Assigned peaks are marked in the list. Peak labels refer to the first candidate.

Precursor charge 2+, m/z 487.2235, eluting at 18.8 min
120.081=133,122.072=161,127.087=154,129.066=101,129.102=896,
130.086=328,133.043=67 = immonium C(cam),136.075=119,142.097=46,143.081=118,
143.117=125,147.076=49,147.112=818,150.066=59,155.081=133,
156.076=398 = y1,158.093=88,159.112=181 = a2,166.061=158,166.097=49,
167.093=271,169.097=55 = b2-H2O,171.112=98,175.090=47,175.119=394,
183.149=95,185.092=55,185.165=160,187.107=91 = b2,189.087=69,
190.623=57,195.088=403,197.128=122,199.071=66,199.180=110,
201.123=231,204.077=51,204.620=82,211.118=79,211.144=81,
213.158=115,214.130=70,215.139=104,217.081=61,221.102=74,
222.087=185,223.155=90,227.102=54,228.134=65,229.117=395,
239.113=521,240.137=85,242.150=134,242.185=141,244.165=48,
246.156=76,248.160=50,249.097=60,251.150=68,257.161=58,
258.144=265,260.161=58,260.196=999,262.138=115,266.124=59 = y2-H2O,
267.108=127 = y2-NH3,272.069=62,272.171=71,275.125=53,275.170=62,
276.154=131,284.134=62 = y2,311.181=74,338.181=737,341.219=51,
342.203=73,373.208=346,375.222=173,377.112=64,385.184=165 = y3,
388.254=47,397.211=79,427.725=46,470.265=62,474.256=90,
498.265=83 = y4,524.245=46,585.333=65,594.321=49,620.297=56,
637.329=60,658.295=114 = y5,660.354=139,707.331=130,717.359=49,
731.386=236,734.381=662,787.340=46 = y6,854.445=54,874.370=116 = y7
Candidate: VSEC(cam)LTQH - good, 90%
Modifications: carbamidomethylation on C4 | Monoisotopic mass: 972.4335 Da | Share of listed intensity explained: 10% | Backbone bonds with an ion: 7 of 7 | From protein: Izumo sperm-egg fusion protein 4 (Izumo4, D3Z690) | Protein positions: 220-227 | Taxon: Mus musculus | Residues whose order the peaks leave open: none

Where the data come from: The sample originates from Mus musculus. Sample details: material: male germ cells; time: round spermatids; fraction: fraction 1. Proteins were subjected to digestion with trypsin. Setup: Q Exactive HF, HCD.